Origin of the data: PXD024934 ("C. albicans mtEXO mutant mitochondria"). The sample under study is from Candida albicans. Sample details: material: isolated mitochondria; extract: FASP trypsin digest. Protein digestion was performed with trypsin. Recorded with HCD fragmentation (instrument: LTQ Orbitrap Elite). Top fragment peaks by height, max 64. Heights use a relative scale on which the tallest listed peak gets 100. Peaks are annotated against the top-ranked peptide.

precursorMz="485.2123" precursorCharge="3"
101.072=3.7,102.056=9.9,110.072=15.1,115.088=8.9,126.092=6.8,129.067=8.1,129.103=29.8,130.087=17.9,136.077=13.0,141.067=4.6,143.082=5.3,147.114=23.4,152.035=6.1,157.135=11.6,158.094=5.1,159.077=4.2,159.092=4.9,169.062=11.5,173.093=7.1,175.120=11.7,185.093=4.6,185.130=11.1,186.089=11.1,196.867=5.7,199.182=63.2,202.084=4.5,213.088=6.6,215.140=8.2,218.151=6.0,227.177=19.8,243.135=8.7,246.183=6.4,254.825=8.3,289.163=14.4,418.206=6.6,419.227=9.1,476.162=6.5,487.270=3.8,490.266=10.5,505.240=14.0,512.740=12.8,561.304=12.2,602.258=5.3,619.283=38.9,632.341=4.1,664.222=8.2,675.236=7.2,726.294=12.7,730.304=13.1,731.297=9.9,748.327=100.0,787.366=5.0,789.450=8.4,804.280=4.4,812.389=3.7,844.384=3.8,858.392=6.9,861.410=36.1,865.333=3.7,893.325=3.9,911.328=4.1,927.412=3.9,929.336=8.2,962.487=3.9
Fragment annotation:
147.11 → y1 +K
218.15 → y2 +A
419.23 → y4 +SN
490.27 → y5 +A
561.30 → y6 +A
632.34 → y7 +A
927.41 → y10 +D[Cation:Na]AS
512.74 → y11²⁺ +P
186.09 → b2 +GQ
664.22 → b6
893.33 → b9 +ASA
129.10 → y1-H2O
130.09 → y1-NH3
169.06 → b2-NH3
804.28 → b8-H2O
158.09 → a2
865.33 → a9
101.07 → imm. Q
102.06 → imm. E
Best hit: GQEDPDASAAASNAK with a sodium ion in place of a proton (+21.982 Da) (unlocalised)
Confidence: 90%
From protein: Eisosome protein 1 (EIS1, A0A1D8PJ10) | Position in protein: 87-101 | Organism: Candida albicans